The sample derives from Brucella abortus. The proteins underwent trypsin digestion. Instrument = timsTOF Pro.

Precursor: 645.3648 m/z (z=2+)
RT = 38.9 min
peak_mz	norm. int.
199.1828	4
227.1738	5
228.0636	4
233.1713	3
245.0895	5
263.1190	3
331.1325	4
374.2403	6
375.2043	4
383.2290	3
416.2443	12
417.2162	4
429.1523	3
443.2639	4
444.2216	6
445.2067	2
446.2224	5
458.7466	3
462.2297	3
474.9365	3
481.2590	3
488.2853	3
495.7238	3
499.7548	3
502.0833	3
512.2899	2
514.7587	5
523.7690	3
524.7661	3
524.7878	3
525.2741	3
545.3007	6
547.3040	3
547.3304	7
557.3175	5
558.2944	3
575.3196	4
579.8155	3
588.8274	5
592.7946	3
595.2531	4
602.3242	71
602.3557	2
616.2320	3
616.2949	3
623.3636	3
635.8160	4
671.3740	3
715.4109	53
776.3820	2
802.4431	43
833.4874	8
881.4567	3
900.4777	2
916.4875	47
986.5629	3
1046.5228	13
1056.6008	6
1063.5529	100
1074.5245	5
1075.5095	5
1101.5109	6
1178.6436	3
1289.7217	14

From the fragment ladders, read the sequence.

Precursor neutral mass is 1288.715 Da (m/z 645.3648, charge state 2+).

Reading from the C-terminal end, the y series starts at water plus a proton (19.018):
y? 545.3007: +526.2829 = a stretch that the mass alone does not identify
y? 602.3242: +57.0235 = G
y? 715.4109: +113.0867 = L/I
y? 802.4431: +87.0322 = S
y? 916.4875: +114.0444 = N
y? 1063.5529: +147.0654 = F
Beyond the last y ion, up to the whole peptide (MH+): 226.17 = maybe L/I + L/I

b ions: N-terminus first, starting mass one proton (1.007):
b2 227.1738: +226.1665 = maybe L/I + L/I
b3 374.2403: +147.0665 = F
b4 488.2853: +114.0450 = N
b5 575.3196: +87.0343 = S
b? 986.5629: +411.2433 = a stretch that the mass alone does not identify
MH+ - H2O - last b ion: 285.15 = a gap that may be E + R, or V + W (this step gives no order)

Across the two ladders, b 986.5629 to the complement of y 545.3007: 241.13 = a gap that may be L/I + Q (this step gives no order)

Reading, N- to C-terminus: [226.1665 Da]FNSLG[241.13 Da][285.15 Da] (unresolved stretches are given as masses). Any L could be I.

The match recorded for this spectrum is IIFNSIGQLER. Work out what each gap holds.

226.1665: II, 226.168 by calculation
241.13: QL, 241.143 by calculation
285.15: ER, 285.144 by calculation
Calculated mass 1288.714 Da; observed 1288.715 Da.

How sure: almost certain, 99%
Marked peaks:
ion	m/z
a_2	199.1828
b_2	227.1738
b_3	374.2403
internal IFN	375.2043
y_8++	458.7466
b_4	488.2853
y_9-NH3++	523.7690
y_4	545.3007
b_5-H2O	557.3175
b_5-NH3	558.2944
b_5	575.3196
y_10-H2O++	579.8155
y_10++	588.8274
y_5	602.3242
b_6-NH3	671.3740
y_6	715.4109
y_7	802.4431
y_8	916.4875
b_9	986.5629
y_9-NH3	1046.5228
y_9	1063.5529
p	1289.7217